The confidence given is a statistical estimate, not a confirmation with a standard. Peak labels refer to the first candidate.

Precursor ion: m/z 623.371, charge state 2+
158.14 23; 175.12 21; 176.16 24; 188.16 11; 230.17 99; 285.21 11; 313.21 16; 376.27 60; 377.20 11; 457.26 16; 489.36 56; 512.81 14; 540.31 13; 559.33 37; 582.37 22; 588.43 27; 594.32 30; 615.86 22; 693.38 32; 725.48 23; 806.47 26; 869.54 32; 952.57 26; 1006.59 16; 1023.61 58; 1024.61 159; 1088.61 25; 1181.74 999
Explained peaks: 376.27 (y(1)+ +K[TMT6plex]), 489.36 (y(2)+ +L), 588.43 (y(3)+ +V), 725.48 (y(4)+ +H), 869.54 (y(6)+ +GS), 377.20 (b(1)+ +[TMT6plex]-M[Oxidation]), 457.26 (b(3)-CH4SO+), 594.32 (b(4)-CH4SO+), 693.38 (b(5)-CH4SO+), 806.47 (b(6)-CH4SO+), 230.17 (intact tag)
Call: [TMT6plex]-M[Oxidation]GSHVLK[TMT6plex]
Estimated confidence: 90%
Explained intensity: 22%; Precursor neutral mass: 1244.727 Da

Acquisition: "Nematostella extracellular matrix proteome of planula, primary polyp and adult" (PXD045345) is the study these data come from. The biological source of the sample is Nematostella vectensis. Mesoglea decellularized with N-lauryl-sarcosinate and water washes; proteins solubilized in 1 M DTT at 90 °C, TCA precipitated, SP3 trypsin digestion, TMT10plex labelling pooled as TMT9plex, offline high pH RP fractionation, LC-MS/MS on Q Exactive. The sample: material: decellularized mesoglea (extracellular matrix). Proteolysis was carried out with trypsin. MS used: Q Exactive.